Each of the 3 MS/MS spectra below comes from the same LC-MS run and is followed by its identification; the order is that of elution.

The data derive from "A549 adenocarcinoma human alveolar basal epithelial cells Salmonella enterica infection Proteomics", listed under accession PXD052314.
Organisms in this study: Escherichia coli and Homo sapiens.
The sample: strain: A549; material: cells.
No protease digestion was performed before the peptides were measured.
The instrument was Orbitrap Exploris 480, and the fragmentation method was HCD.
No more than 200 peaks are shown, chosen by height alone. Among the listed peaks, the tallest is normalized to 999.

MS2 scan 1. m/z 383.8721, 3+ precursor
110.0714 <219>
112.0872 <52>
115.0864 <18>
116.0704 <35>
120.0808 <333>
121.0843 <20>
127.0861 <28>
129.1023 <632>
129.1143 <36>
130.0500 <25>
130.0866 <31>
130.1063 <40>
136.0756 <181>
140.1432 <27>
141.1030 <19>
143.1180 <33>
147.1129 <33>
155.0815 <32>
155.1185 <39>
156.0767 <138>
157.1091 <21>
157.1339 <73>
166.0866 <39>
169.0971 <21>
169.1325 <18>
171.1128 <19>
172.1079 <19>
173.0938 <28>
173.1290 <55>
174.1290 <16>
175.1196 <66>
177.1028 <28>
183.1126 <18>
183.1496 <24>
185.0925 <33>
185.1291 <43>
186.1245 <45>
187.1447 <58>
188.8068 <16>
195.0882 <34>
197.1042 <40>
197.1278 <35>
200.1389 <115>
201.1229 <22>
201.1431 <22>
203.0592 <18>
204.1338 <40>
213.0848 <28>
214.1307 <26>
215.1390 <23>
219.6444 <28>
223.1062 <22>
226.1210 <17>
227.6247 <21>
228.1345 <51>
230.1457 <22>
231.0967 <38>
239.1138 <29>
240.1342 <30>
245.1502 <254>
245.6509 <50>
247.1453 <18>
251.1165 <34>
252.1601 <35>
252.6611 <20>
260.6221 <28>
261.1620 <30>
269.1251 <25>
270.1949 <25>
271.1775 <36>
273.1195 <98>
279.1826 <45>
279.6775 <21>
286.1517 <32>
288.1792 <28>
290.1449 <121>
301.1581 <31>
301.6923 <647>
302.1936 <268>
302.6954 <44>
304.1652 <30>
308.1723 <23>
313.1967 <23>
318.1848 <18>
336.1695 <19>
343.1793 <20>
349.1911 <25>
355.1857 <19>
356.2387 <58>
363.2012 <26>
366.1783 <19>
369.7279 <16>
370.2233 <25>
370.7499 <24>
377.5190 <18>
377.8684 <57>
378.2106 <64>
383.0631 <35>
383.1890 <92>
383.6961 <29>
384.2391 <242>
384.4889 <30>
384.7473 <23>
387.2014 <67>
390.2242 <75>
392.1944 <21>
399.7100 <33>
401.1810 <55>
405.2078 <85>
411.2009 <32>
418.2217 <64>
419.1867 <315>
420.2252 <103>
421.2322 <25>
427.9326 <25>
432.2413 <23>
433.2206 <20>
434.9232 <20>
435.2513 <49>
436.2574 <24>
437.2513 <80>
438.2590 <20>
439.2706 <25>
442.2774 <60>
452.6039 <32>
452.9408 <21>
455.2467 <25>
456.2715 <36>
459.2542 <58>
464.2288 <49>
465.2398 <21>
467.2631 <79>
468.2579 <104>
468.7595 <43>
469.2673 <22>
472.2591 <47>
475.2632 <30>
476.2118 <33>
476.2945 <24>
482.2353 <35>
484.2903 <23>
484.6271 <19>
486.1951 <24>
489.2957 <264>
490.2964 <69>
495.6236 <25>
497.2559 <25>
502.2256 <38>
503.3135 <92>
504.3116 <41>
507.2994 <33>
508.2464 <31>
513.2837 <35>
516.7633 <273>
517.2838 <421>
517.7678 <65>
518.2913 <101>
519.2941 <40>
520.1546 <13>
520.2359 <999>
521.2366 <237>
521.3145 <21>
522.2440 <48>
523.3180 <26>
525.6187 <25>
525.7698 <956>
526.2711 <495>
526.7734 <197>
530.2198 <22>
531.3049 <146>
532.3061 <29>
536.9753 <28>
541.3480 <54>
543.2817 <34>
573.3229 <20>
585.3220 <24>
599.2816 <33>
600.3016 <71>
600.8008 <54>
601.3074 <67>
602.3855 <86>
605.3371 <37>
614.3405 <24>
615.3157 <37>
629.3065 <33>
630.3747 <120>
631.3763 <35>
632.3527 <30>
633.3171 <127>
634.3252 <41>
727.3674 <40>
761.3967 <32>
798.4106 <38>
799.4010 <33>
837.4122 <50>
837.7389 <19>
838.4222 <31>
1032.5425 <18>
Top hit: VGRGFLTERD
Chance of being right: 99%
Lower-ranked matches: none close
PTMs: none
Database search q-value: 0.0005
Organism: Homo sapiens
Neutral mass: 1148.594 Da
Order taken from the database: R9-D10
Fragment assignments: R-NH3 immonium = 112.0872 | F immonium = 120.0808 | F immonium isotope = 121.0843 | a2 = 129.1023 | R immonium = 129.1143 | b4-NH3^2+ = 177.1028 | internal-LT-CO = 187.1447 | internal-LT-H2O = 197.1278 | internal-TE-H2O = 213.0848 | internal-GR = 214.1307 | internal-LT = 215.1390 | internal-TE = 231.0967 | y4^2+ = 260.6221 | internal-FL = 261.1620 | y2-NH3 = 273.1195 | internal-ER = 286.1517 | y2 = 290.1449 | b3 = 313.1967 | b4 = 370.2233 | precursor-H2O^3+ = 377.8684 | internal-TER = 387.2014 | y3-H2O = 401.1810 | internal-GRGF = 418.2217 | y3 = 419.1867 | a5 = 489.2957 | a5 isotope = 490.2964 | y8^2+ = 497.2559 | y4-H2O = 502.2256 | y9-H2O^2+ = 516.7633 | b5 = 517.2838 | b5 isotope = 518.2913 | b5 2nd isotope = 519.2941 | y4 = 520.2359 | y4 isotope = 521.2366 | y4 2nd isotope = 522.2440 | y9^2+ = 525.7698 | y9^2+ isotope = 526.2711 | y9^2+ 2nd isotope = 526.7734 | y5-H2O = 615.3157 | b6 = 630.3747 | b6 isotope = 631.3763 | y5 = 633.3171 | y5 isotope = 634.3252 | y7 = 837.4122 | y7 isotope = 838.4222

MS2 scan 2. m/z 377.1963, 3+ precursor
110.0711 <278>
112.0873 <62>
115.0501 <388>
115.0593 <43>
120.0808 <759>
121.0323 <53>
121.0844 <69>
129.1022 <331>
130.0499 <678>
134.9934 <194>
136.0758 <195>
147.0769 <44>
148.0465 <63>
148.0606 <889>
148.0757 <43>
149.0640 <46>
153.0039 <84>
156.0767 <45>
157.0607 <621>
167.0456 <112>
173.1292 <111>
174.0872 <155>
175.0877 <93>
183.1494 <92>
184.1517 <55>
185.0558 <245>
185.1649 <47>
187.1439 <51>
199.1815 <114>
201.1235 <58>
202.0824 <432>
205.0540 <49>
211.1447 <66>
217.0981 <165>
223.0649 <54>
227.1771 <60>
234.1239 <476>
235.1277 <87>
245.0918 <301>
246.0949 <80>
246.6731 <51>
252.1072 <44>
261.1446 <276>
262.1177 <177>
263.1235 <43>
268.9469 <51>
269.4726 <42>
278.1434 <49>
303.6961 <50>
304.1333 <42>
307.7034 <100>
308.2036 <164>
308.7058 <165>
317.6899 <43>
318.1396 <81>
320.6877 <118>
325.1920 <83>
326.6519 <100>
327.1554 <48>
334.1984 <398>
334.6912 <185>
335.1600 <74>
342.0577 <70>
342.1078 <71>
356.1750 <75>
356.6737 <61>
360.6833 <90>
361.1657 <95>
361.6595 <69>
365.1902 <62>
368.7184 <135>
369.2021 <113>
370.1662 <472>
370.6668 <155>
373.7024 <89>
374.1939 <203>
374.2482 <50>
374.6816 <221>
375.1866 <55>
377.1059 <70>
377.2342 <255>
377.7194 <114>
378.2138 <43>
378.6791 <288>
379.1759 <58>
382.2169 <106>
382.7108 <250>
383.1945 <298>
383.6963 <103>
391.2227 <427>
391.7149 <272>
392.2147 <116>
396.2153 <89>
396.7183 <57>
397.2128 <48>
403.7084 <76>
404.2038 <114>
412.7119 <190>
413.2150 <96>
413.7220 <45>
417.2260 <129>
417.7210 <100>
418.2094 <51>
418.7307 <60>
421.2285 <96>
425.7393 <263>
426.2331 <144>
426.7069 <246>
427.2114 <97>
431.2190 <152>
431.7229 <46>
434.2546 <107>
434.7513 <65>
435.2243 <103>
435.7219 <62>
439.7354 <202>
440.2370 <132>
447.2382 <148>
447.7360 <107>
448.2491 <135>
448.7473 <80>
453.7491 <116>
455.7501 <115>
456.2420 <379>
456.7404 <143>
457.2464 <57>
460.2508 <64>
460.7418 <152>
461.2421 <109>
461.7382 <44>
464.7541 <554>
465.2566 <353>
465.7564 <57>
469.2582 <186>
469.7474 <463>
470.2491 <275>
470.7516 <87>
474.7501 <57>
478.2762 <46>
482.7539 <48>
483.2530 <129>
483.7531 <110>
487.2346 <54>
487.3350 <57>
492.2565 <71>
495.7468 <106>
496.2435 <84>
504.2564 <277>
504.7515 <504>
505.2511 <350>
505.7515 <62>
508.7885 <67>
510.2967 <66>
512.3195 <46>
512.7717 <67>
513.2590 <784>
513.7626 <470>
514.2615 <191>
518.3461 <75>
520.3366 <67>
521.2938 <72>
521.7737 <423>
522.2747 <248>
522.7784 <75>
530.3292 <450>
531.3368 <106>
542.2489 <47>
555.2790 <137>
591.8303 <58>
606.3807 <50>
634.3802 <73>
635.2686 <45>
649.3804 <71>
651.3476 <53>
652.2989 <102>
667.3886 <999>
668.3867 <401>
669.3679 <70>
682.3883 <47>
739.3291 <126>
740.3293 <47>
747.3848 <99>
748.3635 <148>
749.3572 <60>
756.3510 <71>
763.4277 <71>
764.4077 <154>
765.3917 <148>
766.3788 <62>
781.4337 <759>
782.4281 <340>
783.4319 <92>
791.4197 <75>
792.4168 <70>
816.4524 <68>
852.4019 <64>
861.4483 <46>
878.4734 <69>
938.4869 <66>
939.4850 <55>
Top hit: SNFNHRLLE
Chance of being right: 99%
Lower-ranked matches: none close
PTMs: none
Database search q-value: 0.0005
Organism: Homo sapiens
Neutral mass: 1128.567 Da
Order taken from the database: none
Fragment assignments: H immonium = 110.0711 | R-NH3 immonium = 112.0873 | F immonium = 120.0808 | F immonium isotope = 121.0844 | y1-H2O = 130.0499 | y1 = 148.0606 | y1 isotope = 149.0640 | a2 = 174.0872 | b2-NH3 = 185.0558 | internal-LL-CO = 199.1815 | b2 = 202.0824 | internal-LL = 227.1771 | internal-NF-CO = 234.1239 | internal-NF-CO isotope = 235.1277 | internal-NH = 252.1072 | y2 = 261.1446 | internal-NF = 262.1177 | internal-NF isotope = 263.1235 | y5-H2O^2+ = 325.1920 | y5^2+ = 334.1984 | b6-NH3^2+ = 370.1662 | b6-NH3^2+ isotope = 370.6668 | y6-H2O^2+ = 382.2169 | y6-NH3^2+ = 382.7108 | y6^2+ = 391.2227 | b7-NH3^2+ = 426.7069 | b7-NH3^2+ isotope = 427.2114 | b7^2+ = 435.2243 | b7^2+ isotope = 435.7219 | y7-H2O^2+ = 455.7501 | y7-NH3^2+ = 456.2420 | y7-NH3^2+ isotope = 456.7404 | y7-NH3^2+ 2nd isotope = 457.2464 | y7^2+ = 464.7541 | y7^2+ isotope = 465.2566 | y7^2+ 2nd isotope = 465.7564 | b8-NH3^2+ = 483.2530 | b8-NH3^2+ isotope = 483.7531 | y4-H2O = 512.3195 | y8-H2O^2+ = 512.7717 | y8-NH3^2+ = 513.2590 | y8-NH3^2+ isotope = 513.7626 | y8-NH3^2+ 2nd isotope = 514.2615 | internal-HRLL = 520.3366 | internal-NHRL = 521.2938 | y8^2+ = 521.7737 | y8^2+ isotope = 522.2747 | y8^2+ 2nd isotope = 522.7784 | y4 = 530.3292 | y4 isotope = 531.3368 | internal-FNHR = 555.2790 | y5-H2O = 649.3804 | y5 = 667.3886 | y5 isotope = 668.3867 | b6-NH3 = 739.3291 | b6-NH3 isotope = 740.3293 | b6 = 756.3510 | y6-H2O = 763.4277 | y6-NH3 = 764.4077 | y6 = 781.4337

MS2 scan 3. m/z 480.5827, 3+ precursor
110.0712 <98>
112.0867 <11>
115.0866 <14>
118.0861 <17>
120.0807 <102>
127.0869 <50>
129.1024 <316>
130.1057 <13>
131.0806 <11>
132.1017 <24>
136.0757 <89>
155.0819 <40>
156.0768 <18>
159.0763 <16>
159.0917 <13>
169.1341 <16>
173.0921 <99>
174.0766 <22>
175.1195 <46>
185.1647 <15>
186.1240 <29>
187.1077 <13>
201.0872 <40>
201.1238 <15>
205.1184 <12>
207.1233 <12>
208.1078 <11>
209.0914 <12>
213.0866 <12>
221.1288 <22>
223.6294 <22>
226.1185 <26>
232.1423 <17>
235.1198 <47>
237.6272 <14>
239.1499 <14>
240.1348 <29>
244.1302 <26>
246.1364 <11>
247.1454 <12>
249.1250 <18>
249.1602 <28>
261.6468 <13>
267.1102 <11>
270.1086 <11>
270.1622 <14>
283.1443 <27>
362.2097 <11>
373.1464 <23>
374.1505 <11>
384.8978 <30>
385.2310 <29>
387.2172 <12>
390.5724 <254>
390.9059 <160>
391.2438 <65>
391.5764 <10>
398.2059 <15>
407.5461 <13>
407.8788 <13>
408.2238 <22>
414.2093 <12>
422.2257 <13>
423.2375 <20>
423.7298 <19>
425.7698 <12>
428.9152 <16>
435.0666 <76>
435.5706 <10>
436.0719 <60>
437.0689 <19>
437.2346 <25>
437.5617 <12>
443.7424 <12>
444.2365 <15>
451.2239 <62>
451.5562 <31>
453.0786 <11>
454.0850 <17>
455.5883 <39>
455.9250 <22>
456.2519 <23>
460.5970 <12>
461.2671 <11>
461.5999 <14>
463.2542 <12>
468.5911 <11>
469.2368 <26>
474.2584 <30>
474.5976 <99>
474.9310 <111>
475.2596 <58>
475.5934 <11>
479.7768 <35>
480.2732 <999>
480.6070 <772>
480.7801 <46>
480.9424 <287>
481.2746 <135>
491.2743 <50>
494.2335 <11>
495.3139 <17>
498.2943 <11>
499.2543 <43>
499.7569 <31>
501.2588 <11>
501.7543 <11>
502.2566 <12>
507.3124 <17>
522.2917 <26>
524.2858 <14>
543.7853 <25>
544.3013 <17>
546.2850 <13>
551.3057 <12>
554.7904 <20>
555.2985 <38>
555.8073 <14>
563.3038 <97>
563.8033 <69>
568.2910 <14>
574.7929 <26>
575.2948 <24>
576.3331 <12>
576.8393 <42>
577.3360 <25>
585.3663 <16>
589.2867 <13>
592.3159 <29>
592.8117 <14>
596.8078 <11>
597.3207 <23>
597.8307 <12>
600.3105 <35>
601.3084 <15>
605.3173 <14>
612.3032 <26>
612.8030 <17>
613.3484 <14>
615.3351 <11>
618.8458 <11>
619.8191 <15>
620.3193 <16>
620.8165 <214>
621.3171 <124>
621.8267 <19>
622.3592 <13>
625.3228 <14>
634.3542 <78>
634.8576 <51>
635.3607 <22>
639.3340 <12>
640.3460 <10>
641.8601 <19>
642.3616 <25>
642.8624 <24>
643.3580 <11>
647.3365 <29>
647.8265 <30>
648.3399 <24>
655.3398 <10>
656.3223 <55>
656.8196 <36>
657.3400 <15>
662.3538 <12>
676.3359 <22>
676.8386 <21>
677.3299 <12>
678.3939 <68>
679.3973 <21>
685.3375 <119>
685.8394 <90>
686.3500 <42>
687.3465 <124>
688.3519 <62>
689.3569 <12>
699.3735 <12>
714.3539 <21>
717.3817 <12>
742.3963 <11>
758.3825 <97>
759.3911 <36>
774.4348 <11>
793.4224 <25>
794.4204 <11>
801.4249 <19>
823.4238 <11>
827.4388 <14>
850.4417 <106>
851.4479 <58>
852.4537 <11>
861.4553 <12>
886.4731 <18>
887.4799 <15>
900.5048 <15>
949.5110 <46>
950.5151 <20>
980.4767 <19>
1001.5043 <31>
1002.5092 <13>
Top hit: KYFDKASYRVY
Chance of being right: 99%
Lower-ranked matches: none close
PTMs: none
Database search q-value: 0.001
Organism: Homo sapiens
Neutral mass: 1438.726 Da
Order taken from the database: Y8-Y11
Fragment assignments: R-NH3 immonium = 112.0867 | F immonium = 120.0807 | Y immonium = 136.0757 | y7^2+ = 443.7424 | y8^2+ = 501.2588 | y9^2+ = 574.7929 | y9^2+ isotope = 575.2948 | y4 = 600.3105 | y4 isotope = 601.3084 | y10^2+ = 656.3223 | y10^2+ isotope = 656.8196 | y5 = 687.3465 | y5 isotope = 688.3519 | y5 2nd isotope = 689.3569 | y6 = 758.3825 | y6 isotope = 759.3911 | y7 = 886.4731 | y7 isotope = 887.4799 | y8 = 1001.5043 | y8 isotope = 1002.5092